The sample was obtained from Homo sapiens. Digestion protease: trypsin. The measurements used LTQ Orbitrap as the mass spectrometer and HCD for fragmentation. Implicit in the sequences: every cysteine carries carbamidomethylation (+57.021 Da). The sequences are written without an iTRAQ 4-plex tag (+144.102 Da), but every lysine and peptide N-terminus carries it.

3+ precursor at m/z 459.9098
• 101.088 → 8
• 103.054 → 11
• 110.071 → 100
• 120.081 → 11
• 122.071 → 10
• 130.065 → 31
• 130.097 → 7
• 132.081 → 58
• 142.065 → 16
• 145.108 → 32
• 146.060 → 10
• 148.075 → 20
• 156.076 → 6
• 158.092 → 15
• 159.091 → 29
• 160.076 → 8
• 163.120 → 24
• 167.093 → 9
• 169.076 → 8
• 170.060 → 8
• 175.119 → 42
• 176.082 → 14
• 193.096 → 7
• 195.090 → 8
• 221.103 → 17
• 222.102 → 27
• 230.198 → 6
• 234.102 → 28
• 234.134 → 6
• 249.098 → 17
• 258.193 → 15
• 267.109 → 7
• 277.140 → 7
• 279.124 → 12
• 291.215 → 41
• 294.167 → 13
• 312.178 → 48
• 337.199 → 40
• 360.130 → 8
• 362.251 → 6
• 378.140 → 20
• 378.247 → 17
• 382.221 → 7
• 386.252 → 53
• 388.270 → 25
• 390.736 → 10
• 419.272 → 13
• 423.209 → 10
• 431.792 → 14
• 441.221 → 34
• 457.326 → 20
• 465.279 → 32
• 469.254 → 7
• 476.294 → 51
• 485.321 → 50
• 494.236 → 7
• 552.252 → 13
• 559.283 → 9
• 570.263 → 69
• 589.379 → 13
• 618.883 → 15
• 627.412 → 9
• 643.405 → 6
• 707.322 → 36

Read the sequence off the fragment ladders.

Taking the precursor at m/z 459.9098 with its charge of 3+, we get a neutral mass of 1376.708 Da.

Stepping through the y ions from the C-terminus, beginning from water plus a proton (19.018):
y1 175.119: +156.101 = R
y2 312.178: +137.059 = H
y3 441.221: +129.043 = E
y4 570.263: +129.042 = E
y5 707.322: +137.059 = H
Gap from the last y ion to MH+: 670.39 = a stretch of undetermined residues

Take a proton (1.007) as the start and read the b series from the N-terminus:
b1 258.193: +257.186 = L/I with the terminal +144.10
b2 386.252: +128.059 = Q
b3 485.321: +99.069 = V

b 485.321 plus y 707.322 differs from the neutral mass plus two protons by 186.08 = W

This spectrum was matched to IQVWHEEHR, which has a computed mass of 1376.707 Da. Caveat: nothing in these steps tells L from I.

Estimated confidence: very high, 99%
Ions assigned:
immonium H: 110.071
cleaved tag: 145.108
y1-NH3: 158.092
immonium W: 159.091
y1: 175.119
a1: 230.198
int HE-H2O: 249.098
b1: 258.193
int HE: 267.109
y2-H2O: 294.167
y2: 312.178
b2: 386.252
y3-H2O: 423.209
y3: 441.221
a3: 457.326
b6++: 469.254
b3: 485.321
y4-H2O: 552.252
y4: 570.263
y5: 707.322